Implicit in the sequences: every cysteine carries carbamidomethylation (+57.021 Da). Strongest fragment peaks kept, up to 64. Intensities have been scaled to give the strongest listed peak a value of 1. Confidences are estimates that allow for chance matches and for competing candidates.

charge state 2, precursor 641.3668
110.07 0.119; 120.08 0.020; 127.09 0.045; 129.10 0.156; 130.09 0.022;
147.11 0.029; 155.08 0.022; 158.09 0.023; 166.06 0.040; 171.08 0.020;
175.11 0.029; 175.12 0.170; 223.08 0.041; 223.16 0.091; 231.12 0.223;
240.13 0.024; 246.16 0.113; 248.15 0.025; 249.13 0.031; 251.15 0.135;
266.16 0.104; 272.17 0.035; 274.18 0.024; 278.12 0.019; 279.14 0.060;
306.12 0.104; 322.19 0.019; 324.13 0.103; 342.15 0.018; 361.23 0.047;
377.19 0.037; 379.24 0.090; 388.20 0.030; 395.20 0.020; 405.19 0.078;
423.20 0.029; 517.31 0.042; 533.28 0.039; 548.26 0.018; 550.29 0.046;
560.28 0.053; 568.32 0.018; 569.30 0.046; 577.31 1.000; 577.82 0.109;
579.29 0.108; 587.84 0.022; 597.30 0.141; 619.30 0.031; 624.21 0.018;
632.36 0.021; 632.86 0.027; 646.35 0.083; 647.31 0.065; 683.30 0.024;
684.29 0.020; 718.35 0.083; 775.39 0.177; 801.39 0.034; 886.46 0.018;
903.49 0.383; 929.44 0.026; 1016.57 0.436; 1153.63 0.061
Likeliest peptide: KHLKEETQLR, high
Calculated mass: 1280.7201 Da | Mass error: -0.8 ppm | Explained intensity: 40% | Protein match: Protein RUFY3 (RUFY3, Q7L099) | Protein positions: 347-356 | Precursor neutral mass: 1280.719 Da | Stretches of unproven order: T7-L9
Peak annotations: 175.12 [y1+ +R] | 517.31 [y4+ +TQL] | 646.35 [y5+ +E] | 775.39 [y6+ +E] | 388.20 [y6++] | 903.49 [y7+ +K] | 1016.57 [y8+ +L] | 1153.63 [y9+ +H] | 266.16 [b2+ +KH] | 379.24 [b3+ +L] | 158.09 [y1-NH3+] | 886.46 [y7-NH3+] | 568.32 [y9-H2O++] | 248.15 [b2-H2O+] | 249.13 [b2-NH3+] | 361.23 [b3-H2O+] | 632.36 [p-H2O++] | 632.86 [p-NH3++] | 223.16 [internal HL-CO] | 251.15 [internal HL] | 110.07 [imm. H]

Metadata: The sample comes from Homo sapiens. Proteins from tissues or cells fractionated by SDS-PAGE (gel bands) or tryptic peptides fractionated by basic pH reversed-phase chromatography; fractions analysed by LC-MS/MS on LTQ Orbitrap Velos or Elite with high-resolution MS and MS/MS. The sample: clinical group: histologically normal; time: adult; material: frontal cortex; extract: basic reversed-phase peptide fractionation; method: basic reversed-phase fractionation, LTQ Orbitrap Elite; fraction: 12. The protease used was trypsin. Fragmented using HCD.